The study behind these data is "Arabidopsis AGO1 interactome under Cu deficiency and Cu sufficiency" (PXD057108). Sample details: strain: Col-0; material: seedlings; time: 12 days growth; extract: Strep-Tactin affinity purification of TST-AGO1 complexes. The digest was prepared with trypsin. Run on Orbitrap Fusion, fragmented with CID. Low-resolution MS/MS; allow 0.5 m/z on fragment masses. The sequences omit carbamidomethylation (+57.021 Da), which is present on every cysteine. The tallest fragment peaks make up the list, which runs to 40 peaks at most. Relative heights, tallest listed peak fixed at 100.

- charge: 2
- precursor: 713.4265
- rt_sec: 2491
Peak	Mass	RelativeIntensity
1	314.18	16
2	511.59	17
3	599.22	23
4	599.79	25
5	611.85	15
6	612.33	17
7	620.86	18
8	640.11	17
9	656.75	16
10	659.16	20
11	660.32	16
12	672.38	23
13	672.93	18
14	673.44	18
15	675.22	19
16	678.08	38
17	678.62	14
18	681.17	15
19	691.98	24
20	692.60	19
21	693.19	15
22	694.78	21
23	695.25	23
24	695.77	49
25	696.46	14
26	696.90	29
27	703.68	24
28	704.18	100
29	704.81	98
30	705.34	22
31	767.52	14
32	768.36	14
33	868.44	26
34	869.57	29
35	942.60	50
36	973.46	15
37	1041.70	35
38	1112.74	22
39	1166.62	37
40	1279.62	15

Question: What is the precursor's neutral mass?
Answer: Computed: 1424.838 Da. Method: (m/z − 1.00728) × 2.

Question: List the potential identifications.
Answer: ANQAVNDKLLVLK (confidence 0.99)

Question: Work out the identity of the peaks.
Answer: 942.60 is y8 | 1041.70 is y9 +V | 1112.74 is y10 +A | 620.86 is y11^2 +Q | 678.08 is y12^2 +N | 314.18 is b3 +ANQ | 1166.62 is b11 | 1279.62 is b12 +L | 695.25 is b7-18 | 704.18 is parent-18^2

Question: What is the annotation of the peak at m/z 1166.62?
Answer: m/z 1166.62 = b11; the first 11 residues (ANQAVNDKLLV), charge 1+.

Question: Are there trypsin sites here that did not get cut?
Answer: The missed-cleavage count is 1, with no cut after K8.

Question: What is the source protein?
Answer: Alpha-glucan water dikinase 1, chloroplastic (GWD1, Q9SAC6), residues 1132 to 1144 (not unique: other genes encoding it, 3).

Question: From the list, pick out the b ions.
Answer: b3, b11 and b12.